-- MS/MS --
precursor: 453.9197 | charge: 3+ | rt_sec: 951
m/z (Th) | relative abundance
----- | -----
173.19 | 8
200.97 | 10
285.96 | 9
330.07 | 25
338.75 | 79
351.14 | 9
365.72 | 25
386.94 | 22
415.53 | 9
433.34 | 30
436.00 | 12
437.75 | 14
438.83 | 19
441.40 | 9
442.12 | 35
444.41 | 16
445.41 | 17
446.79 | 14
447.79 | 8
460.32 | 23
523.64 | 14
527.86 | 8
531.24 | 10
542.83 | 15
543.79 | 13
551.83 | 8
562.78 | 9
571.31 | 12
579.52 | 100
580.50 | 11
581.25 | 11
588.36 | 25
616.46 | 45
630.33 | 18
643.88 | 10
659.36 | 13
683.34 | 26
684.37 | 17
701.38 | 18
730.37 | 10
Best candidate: KAMEAVAAQGK(cam)AK 55% or KAMEAVAAQGKAK(cam) 15%
Precursor neutral mass: 1358.737 Da
Assigned peaks (best match):
m/z 616.46: y12²⁺
m/z 683.34: b7-H2O
m/z 365.72: y7²⁺
m/z 588.36: y5
m/z 460.32: y4
m/z 386.94: b8²⁺
m/z 701.38: b7
m/z 630.33: b6
m/z 659.36: y6
m/z 571.31: y5-NH3
m/z 531.24: b5
m/z 730.37: y7
m/z 351.14: b7²⁺
m/z 415.53: y8²⁺
m/z 562.78: b11-H2O²⁺

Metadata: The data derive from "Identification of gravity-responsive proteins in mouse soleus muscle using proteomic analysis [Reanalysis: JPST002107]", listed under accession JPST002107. Sample species: Mus musculus. enzyme=trypsin. The fragmentation method was CID, and the measurements were made on LTQ Orbitrap Elite. MS2 resolution: low (0.5 m/z tolerance).